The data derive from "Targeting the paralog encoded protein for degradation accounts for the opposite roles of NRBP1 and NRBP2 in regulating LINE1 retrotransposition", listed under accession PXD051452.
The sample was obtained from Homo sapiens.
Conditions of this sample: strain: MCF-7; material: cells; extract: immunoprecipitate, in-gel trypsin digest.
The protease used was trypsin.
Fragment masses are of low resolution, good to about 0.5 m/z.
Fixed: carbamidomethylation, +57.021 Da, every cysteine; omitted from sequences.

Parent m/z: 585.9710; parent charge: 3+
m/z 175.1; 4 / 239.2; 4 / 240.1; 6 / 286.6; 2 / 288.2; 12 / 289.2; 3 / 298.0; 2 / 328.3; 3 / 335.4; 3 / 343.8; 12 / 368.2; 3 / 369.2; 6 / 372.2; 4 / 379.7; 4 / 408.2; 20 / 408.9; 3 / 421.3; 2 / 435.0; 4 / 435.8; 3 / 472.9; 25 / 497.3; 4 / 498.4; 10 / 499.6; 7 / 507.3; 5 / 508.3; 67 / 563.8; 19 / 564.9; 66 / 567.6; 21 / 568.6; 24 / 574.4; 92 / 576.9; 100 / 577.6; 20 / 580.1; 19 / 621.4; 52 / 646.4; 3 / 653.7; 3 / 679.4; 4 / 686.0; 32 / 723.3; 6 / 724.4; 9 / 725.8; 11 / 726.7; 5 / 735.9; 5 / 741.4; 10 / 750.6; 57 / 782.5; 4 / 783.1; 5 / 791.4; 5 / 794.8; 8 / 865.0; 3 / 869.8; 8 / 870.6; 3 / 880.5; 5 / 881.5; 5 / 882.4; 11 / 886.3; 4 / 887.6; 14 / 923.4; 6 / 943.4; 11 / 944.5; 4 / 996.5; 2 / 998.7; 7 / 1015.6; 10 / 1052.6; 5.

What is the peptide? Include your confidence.
#1 QQEELLAEENQRLR (confidence 99%)

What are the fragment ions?
- y1 +R, 175.1
- y2 +L, 288.2
- y5²⁺ +NQR, 343.8
- y6²⁺ +E, 408.2
- y7²⁺ +E, 472.9
- y8 +A, 1015.6
- y8²⁺, 508.3
- y9²⁺ +L, 564.9
- y10²⁺ +L, 621.4
- y11²⁺ +E, 686.0
- y12²⁺ +E, 750.6
- b6, 741.4
- b13²⁺, 791.4
- b2-H2O, 239.2
- b2-NH3, 240.1
- b3-H2O, 368.2
- b3-NH3, 369.2
- b6-H2O, 723.3
- b6-NH3, 724.4
- b9-H2O, 1052.6
- parent-H2O³⁺, 580.1

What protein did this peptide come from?
Plectin (PLEC, Q15149), residues 2719 to 2732.

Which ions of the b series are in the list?
b6 and b13.

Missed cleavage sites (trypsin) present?
Cleavage was missed after R12, for a total of 1.